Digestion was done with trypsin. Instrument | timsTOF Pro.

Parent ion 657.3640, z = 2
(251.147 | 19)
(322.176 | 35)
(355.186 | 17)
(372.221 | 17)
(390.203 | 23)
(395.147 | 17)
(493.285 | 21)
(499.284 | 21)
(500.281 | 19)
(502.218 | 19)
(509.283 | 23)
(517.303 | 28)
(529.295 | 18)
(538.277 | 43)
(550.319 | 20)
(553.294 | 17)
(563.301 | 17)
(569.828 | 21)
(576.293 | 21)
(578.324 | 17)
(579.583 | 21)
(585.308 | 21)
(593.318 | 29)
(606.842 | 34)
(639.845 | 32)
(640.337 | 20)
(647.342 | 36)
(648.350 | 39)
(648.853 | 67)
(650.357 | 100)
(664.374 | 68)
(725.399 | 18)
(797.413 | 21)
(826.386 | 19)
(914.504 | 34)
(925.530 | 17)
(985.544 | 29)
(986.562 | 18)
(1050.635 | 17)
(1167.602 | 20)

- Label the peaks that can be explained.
  251.147,int(HL)
390.203,b8-H2O^2+
493.285,y8^2+
500.281,y4-NH3
517.303,y4
569.828,y10-NH3^2+
578.324,y10^2+
606.842,y11^2+
647.342,y5-NH3
648.350,precursor-H2O^2+
648.853,precursor-NH3^2+
650.357,b7
664.374,y5
797.413,b8
914.504,y7
925.530,b9
985.544,y8
1167.602,b11

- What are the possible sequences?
  TGGIAHLFKQNK (near certain)

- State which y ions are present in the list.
  y4, y5, y7, y8, y10 and y11.